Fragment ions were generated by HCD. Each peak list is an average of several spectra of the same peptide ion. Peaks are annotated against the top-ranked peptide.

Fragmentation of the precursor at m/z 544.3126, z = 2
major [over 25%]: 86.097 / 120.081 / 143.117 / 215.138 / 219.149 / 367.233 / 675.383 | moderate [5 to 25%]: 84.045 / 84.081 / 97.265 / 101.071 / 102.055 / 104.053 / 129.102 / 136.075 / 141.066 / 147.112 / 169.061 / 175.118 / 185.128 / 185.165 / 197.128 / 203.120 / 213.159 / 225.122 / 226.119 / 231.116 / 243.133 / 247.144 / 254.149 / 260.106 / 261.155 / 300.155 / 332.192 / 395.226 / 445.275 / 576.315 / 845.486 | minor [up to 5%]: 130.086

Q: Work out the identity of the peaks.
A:
y1	147.112
y2	261.155
y3	332.192
y4	445.275
y5	576.315
y6	675.383
y8	845.486
b2	243.133
b3	300.155
y1-H2O	129.102
y1-NH3	130.086
b2-H2O	225.122
b4-H2O	395.226
a1	102.055
a2	215.138
internal LA	185.128
internal IV-CO	185.165
internal VM-CO	203.120
internal IV	213.159
internal VM	231.116
imm. E-H2O	84.045
imm. K-NH3	84.081
imm. L/I	86.097
imm. M	104.053

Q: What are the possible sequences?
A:
1. ELGIVMLANK - 99%

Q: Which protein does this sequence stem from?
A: Beta-lactamase (ampC, P00811), residues 349 to 358.